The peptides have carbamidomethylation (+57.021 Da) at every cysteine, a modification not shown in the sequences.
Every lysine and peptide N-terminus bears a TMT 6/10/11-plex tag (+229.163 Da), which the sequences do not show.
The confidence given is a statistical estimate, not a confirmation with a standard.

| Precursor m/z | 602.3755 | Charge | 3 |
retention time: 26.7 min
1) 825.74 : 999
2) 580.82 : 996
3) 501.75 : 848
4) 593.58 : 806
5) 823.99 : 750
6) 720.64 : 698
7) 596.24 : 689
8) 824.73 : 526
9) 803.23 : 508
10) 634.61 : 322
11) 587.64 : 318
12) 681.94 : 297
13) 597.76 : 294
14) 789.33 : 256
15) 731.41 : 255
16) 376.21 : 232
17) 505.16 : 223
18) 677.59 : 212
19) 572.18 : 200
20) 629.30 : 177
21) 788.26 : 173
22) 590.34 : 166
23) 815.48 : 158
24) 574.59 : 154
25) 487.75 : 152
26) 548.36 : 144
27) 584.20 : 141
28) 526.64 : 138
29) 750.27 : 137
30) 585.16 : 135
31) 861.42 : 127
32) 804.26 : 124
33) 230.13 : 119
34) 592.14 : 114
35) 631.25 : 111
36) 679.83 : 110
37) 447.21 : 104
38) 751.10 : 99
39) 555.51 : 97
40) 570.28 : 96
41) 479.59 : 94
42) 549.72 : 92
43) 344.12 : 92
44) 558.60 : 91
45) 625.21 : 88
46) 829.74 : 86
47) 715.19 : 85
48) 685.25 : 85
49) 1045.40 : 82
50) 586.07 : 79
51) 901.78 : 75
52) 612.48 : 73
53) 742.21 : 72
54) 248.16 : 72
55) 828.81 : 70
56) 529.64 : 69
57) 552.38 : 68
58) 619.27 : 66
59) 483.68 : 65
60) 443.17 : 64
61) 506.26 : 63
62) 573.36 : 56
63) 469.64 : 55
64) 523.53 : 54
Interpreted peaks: 344.12 b1, 376.21 y1, 443.17 b2, 447.21 y2, 501.75 b5^2, 548.36 y3, 580.82 y7^2, 593.58 b7^2, 619.27 y4, 629.30 b8^2, 679.83 b9^2, 681.94 y9^2, 731.41 y10^2
Peptide candidates:
  NVTTKPSATAK: 0.99
PTMs: only the fixed ones | Calculated monoisotopic mass: 1804.1027 Da | Precursor mass error: +1.1 ppm | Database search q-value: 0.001 | Taxon: Mus musculus | Residues the ladder does not order: P6-S7

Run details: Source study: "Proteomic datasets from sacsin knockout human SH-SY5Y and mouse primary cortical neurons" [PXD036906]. Source species: Mus musculus. The enzyme used for digestion was trypsin. The method of fragmentation was CID. MS2 resolution: low (0.5 m/z tolerance).